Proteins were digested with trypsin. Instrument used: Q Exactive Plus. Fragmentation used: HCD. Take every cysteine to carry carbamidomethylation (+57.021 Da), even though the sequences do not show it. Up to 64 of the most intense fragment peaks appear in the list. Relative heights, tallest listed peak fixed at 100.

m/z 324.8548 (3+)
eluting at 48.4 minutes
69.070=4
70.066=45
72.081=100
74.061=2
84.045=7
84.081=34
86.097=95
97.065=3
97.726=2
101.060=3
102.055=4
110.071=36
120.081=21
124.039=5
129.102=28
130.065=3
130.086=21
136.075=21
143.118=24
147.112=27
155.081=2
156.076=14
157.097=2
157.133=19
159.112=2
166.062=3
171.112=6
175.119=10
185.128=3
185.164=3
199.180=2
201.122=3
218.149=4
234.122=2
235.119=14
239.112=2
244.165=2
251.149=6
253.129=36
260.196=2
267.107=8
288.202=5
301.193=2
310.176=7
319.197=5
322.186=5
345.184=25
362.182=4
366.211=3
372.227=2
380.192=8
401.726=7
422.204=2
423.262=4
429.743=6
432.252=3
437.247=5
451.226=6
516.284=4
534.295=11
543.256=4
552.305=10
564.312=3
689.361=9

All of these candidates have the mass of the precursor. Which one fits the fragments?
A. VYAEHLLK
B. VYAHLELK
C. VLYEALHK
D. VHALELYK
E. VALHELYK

(E)

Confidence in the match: very high
Matched peaks: 72.081 (immonium V), 86.097 (immonium L/I), 110.071 (immonium H), 84.081 (immonium K-NH3), 129.102 (y1-H2O+), 147.112 (y1+), 345.184 (y5++), 143.118 (a2+), 130.086 (y1-NH3+), 136.075 (immonium Y), 157.133 (internal AL-CO), 534.295 (y4-H2O+), 552.305 (y4+), 689.361 (y5+), 380.192 (internal LHE), 267.107 (internal HE), 401.726 (y6++), 310.176 (y2+), 84.045 (immonium E-H2O), 171.112 (b2+), 451.226 (internal ALHE), 251.149 (internal LH), 437.247 (y7++), 322.186 (internal ALH), 362.182 (internal LHE-H2O), 423.262 (y3+), 543.256 (internal HELY), 102.055 (immonium E), 185.128 (internal AL), 74.061 (y1++), 239.112 (internal HE-CO)